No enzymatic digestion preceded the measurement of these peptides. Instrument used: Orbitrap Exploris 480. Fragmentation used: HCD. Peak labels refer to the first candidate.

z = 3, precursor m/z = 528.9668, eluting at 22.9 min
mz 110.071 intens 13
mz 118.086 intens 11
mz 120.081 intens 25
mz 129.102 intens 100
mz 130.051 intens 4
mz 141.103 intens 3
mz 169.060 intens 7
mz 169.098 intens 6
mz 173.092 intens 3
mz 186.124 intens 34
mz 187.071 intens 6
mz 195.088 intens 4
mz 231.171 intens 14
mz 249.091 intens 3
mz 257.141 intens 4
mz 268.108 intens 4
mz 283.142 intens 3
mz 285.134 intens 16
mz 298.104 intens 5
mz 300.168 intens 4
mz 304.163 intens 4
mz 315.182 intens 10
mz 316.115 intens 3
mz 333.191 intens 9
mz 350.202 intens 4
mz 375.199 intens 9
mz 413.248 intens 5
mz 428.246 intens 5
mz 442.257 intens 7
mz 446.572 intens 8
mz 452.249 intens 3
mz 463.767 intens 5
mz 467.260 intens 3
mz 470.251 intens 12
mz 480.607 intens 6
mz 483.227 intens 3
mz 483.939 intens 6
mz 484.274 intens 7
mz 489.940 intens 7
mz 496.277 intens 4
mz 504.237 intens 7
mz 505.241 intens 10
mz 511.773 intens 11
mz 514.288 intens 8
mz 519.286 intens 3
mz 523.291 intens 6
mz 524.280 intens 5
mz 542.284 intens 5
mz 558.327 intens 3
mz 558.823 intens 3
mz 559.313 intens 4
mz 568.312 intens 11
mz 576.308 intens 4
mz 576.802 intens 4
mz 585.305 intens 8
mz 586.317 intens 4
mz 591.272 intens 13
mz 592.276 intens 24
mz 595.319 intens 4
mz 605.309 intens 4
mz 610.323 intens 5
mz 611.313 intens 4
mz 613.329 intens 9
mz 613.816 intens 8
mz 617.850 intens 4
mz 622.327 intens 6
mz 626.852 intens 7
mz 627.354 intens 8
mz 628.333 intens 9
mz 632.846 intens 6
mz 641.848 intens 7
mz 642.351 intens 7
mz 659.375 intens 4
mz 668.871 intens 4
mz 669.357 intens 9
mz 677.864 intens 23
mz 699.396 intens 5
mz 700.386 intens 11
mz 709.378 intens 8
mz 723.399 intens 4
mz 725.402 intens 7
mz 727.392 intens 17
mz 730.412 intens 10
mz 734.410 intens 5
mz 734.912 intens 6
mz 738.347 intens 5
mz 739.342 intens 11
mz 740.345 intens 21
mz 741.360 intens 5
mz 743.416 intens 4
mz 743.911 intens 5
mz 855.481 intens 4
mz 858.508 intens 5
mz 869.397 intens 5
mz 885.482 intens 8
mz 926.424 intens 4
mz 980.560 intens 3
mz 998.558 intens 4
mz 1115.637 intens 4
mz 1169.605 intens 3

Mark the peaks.
  118.086 y1 +V
  231.171 y2 +L
  659.375 y6
  730.412 y7 +A
  858.508 y8 +K
  1115.637 y11 +GTV
  558.327 y11++
  626.852 y12++ +H
  700.386 y13++ +F
  467.260 y13+++
  186.124 b2 +GK
  333.191 b3 +F
  470.251 b4 +H
  628.333 b6 +GT
  727.392 b7 +V
  855.481 b8 +K
  428.246 b8++
  463.767 b9++ +A
  1169.605 b11 +EN
  585.305 b11++
  613.816 b12++ +G
  677.864 b13++ +K
  734.410 b14++ +L
  642.351 y6-NH3
  617.850 y12-H2O++
  169.098 b2-NH3
  315.182 b3-H2O
  452.249 b4-H2O
  709.378 b7-H2O
  519.286 b10-H2O++
  576.308 b11-H2O++
  576.802 b11-NH3++
  605.309 b12-NH3++
  668.871 b13-H2O++
  669.357 b13-NH3++
  725.402 b14-H2O++
  442.257 a4
  699.396 a7
  523.291 precursor-NH3+++
  195.088 HG internal
  257.141 FH-CO internal
  285.134 FH internal
  300.168 NGK internal
  413.248 NGKL internal
  110.071 immonium H
  120.081 immonium F
  627.354 y12++ M+1
  734.912 b14++ M+1

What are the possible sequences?
- GKFHGTVKAENGKLV - confident